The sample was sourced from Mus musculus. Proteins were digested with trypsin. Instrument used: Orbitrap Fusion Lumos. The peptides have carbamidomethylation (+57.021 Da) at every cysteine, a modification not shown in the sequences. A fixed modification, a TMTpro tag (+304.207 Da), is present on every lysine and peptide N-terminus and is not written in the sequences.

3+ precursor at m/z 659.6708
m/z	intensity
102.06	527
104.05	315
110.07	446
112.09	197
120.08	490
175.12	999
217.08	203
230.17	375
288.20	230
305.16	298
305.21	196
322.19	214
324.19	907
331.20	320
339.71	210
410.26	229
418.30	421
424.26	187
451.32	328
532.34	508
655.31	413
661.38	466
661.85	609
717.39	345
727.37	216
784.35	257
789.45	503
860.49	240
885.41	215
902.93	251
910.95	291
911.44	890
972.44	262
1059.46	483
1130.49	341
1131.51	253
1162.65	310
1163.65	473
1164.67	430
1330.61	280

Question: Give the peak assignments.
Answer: 175.12 y1, 322.19 y2, 655.31 y5, 784.35 y6, 885.41 y7, 972.44 y8, 1059.46 y9, 1130.49 y10, 1330.61 y12, 532.34 b2, 324.19 b3++, 424.26 b5++, 661.85 b10++, 727.37 b11++, 305.16 y2-NH3, 717.39 b4-NH3, 102.06 imm(E), 104.05 imm(M), 112.09 imm(R-NH3), 120.08 imm(F), 305.21 cleaved tag

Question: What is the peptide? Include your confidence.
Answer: {"RADSLASSTEMAMFR": 0.99}

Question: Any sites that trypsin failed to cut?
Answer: 1, namely after R1.